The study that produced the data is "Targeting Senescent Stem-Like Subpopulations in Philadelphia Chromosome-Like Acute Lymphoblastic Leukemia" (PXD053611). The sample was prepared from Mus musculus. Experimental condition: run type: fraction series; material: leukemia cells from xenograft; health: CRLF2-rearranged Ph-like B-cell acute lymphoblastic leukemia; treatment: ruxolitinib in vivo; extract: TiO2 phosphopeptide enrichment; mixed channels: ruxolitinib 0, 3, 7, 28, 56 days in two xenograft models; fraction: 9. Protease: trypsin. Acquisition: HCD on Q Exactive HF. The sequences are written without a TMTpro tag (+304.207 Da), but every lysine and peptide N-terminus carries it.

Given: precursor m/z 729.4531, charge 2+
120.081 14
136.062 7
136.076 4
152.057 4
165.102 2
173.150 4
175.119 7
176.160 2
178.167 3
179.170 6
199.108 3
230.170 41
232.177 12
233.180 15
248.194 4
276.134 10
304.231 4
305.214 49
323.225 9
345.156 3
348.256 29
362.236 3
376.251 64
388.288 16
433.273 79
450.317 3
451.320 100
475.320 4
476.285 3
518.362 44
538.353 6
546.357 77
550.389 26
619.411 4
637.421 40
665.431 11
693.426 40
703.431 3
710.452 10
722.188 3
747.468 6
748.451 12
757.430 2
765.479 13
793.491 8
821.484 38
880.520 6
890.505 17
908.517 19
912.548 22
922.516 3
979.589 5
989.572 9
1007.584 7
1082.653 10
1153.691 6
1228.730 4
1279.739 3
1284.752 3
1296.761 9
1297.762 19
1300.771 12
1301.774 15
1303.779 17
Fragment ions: 120.081 imm. F | 276.134 internal FQ | 305.214 whole tag | 433.273 b_1 | 451.320 y_1 | 518.362 a_2 | 546.357 b_2 | 550.389 y_2 | 619.411 y_3-H2O | 637.421 y_3 | 665.431 a_3 | 693.426 b_3 | 747.468 y_4-H2O | 748.451 y_4-NH3 | 765.479 y_4 | 793.491 a_4 | 821.484 b_4 | 880.520 a_5 | 890.505 b_5-H2O | 908.517 b_5 | 912.548 y_5 | 979.589 a_6 | 989.572 b_6-H2O | 1007.584 b_6
Shortlist:
1. QLFQSVK | 99%
PTMs: only the fixed ones
Precursor error: +1.2 ppm
Backbone bonds with an ion: 6 of 6
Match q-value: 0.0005
From protein: Protein broad-minded (Tbc1d32, Q3URV1)
Location: 18-24
Neutral mass: 1456.892 Da
Order taken from the database: none